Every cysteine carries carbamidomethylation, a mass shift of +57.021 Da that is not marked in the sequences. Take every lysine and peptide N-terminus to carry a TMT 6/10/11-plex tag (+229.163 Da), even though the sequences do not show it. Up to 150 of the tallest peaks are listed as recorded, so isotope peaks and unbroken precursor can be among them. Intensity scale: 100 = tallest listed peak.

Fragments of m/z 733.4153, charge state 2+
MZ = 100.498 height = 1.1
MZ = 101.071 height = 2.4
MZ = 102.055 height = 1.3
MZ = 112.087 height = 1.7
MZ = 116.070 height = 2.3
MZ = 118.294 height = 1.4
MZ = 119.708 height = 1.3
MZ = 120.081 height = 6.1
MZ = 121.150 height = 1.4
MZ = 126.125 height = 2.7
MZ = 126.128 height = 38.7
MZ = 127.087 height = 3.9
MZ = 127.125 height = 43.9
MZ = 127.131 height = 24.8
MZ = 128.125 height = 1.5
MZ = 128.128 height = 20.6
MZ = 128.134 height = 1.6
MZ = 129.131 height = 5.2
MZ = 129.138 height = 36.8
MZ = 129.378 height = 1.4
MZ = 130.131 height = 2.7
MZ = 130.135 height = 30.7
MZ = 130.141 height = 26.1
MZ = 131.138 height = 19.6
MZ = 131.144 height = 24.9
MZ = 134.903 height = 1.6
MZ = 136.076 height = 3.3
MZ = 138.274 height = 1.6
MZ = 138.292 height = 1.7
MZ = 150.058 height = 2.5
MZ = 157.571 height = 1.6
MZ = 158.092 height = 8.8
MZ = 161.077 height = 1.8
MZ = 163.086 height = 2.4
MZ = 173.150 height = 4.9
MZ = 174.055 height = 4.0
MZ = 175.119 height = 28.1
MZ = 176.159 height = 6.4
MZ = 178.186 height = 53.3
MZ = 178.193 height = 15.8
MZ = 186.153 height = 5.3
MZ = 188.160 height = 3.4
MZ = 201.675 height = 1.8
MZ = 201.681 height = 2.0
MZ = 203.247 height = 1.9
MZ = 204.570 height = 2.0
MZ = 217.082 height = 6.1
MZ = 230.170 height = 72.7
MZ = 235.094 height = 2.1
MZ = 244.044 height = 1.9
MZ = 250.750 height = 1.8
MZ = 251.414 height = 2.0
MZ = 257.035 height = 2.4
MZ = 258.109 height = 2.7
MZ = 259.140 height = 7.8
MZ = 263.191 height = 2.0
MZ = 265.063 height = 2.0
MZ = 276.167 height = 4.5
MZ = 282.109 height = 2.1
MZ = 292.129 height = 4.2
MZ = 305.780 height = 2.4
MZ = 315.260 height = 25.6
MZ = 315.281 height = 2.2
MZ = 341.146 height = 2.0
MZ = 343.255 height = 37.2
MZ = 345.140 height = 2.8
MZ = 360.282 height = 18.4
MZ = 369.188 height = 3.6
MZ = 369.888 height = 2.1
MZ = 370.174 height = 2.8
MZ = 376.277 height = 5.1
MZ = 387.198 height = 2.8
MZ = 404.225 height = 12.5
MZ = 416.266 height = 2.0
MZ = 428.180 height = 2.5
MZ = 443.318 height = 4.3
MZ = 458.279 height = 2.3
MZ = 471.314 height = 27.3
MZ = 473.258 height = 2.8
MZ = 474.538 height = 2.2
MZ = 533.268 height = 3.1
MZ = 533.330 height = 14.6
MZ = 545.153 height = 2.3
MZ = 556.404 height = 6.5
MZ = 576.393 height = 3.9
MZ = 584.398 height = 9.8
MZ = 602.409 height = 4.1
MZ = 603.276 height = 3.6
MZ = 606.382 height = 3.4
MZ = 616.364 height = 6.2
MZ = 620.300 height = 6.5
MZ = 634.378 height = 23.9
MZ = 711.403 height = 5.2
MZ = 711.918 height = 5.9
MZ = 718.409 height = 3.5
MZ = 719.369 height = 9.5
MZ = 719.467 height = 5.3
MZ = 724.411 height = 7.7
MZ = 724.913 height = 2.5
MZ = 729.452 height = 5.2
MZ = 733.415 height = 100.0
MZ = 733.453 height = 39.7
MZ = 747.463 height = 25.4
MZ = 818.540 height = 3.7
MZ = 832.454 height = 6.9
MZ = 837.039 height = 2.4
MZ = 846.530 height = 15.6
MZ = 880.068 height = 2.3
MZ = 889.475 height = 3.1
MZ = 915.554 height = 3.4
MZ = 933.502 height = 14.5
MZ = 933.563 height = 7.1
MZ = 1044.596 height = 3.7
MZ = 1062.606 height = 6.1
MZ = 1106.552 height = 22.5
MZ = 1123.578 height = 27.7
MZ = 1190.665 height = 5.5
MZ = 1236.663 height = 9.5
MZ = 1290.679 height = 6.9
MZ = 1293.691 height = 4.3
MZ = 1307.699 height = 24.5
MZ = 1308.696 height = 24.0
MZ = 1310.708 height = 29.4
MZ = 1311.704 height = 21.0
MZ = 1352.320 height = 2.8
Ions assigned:
| m/z | ion |
|---|---|
| 175.119 | y1 +R |
| 276.167 | y2 +T |
| 404.225 | y3 +Q |
| 533.268 | y4 +E |
| 620.300 | y5 +S |
| 719.369 | y6 +V |
| 832.454 | y7 +L |
| 933.502 | y8 +T |
| 1123.578 | y9 +W[Trp->Kynurenin] |
| 343.255 | b1 +L |
| 533.330 | b2 +W[Trp->Kynurenin] |
| 634.378 | b3 +T |
| 747.463 | b4 +L |
| 846.530 | b5 +V |
| 933.563 | b6 +S |
| 1062.606 | b7 +E |
| 1190.665 | b8 +Q |
| 158.092 | y1-NH3 |
| 259.140 | y2-NH3 |
| 387.198 | y3-NH3 |
| 603.276 | y5-NH3 |
| 1106.552 | y9-NH3 |
| 616.364 | b3-H2O |
| 729.452 | b4-H2O |
| 915.554 | b6-H2O |
| 1044.596 | b7-H2O |
| 315.260 | a1 |
| 606.382 | a3 |
| 719.467 | a4 |
| 818.540 | a5 |
| 724.411 | precursor-H2O++ |
| 733.415 | precursor++ |
| 217.082 | internal SE |
| 258.109 | internal EQ |
| 292.129 | internal W[Trp->Kynurenin]T |
| 345.140 | internal SEQ |
| 101.071 | imm. Q |
| 102.055 | imm. E |
| 112.087 | imm. R-NH3 |
| 230.170 | tag ion |
| 126.125 | reporter |
| 126.128 | reporter |
| 127.125 | reporter |
| 127.131 | reporter |
| 128.125 | reporter |
| 128.128 | reporter |
| 128.134 | reporter |
| 129.131 | reporter |
| 129.138 | reporter |
| 130.131 | reporter |
| 130.135 | reporter |
| 130.141 | reporter |
| 131.138 | reporter |
| 131.144 | reporter |
| 724.913 | precursor-H2O++ isotope |
First choice: LW[Trp->Kynurenin]TLVSEQTR - 0.90
Chemical formula: C62[13C]4H109N16[15N]O20; Error: +1.4 ppm; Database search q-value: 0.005; Protein's organism: Homo sapiens; Precursor neutral mass: 1464.816 Da

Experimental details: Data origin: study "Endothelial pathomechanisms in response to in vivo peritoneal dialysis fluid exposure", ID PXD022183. Taxonomy: Homo sapiens. Enzyme: trypsin. Spectra were recorded on Q Exactive using HCD fragmentation.